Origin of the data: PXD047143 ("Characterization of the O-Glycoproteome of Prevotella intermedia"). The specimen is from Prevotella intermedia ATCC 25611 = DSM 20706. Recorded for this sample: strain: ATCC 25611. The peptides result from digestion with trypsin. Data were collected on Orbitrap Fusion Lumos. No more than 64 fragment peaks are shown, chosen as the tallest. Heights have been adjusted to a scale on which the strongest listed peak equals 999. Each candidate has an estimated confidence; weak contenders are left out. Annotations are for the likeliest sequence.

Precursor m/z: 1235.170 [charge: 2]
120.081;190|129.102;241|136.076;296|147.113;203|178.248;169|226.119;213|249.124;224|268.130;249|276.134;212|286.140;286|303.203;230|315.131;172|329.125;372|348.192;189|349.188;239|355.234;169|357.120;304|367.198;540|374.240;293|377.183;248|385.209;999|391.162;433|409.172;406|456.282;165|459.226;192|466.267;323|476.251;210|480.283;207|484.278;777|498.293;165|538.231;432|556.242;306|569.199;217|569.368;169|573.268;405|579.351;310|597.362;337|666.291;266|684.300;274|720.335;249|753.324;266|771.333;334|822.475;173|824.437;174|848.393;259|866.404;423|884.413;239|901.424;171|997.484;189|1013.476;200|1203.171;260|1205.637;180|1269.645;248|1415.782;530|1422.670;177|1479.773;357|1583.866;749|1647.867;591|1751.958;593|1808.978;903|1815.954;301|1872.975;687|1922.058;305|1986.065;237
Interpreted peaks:
- 147.113: y1 +K
- 303.203: y3 +GV
- 374.240: y4 +A
- 1269.645: y11
- 1479.773: y13 +PI
- 1647.867: y15 +PA
- 824.437: y15^2+
- 1815.954: y17 +PA
- 1872.975: y18 +G
- 1986.065: y19 +I
- 286.140: b2 +[Acetyl]-DK
- 385.209: b3 +V
- 484.278: b4 +V
- 597.362: b5 +I
- 822.475: b8 +GPA
- 129.102: y1-H2O
- 1205.637: y11-CH4SO
- 1415.782: y13-CH4SO
- 1583.866: y15-CH4SO
- 1751.958: y17-CH4SO
- 1808.978: y18-CH4SO
- 1922.058: y19-CH4SO
- 268.130: b2-H2O
- 367.198: b3-H2O
- 466.267: b4-H2O
- 579.351: b5-H2O
- 456.282: a4
- 569.368: a5
- 1203.171: precursor-CH4SO^2+
- 226.119: GPA internal
- 480.283: PAPIT internal
- 136.076: Y immonium
What it could be:
- [Acetyl]-DKVVIGPAPAPITEYELM[Oxidation]IAGVK - 0.75
- DK[Acetyl]VVIGPAPAPITEYELM[Oxidation]IAGVK - 0.10
Same sequence; the site is what is uncertain.
Precursor neutral mass: 2468.325 Da